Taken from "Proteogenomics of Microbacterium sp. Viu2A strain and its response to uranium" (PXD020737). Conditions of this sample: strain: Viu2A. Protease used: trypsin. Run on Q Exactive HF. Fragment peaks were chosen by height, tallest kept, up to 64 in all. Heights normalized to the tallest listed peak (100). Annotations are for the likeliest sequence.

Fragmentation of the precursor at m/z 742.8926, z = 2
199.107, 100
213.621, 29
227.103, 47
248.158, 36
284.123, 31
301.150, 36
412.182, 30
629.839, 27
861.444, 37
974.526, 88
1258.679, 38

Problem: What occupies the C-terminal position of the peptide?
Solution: Lysine, symbol K.

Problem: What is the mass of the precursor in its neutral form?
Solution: The calculation (m/z − 1.00728) × 2 returns 1483.771 Da.

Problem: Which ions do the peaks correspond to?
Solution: 248.158 [y2 +TK]; 861.444 [y7]; 974.526 [y8 +L]; 1258.679 [y11 +GQV]; 629.839 [y11 2+]; 227.103 [b2 +PE]; 284.123 [b3 +G]; 412.182 [b4 +Q]; 199.107 [a2]

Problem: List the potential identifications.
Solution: PEGQVLEFTHVTK
How sure: 0.99

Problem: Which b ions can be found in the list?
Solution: b2, b3 and b4.

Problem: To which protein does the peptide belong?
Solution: ABC transporter domain-containing protein (MLI01_23420, A0A4Y4BBI9, Microbacterium maritypicum), residues 2 to 14; number of other genes with the same peptide: 3.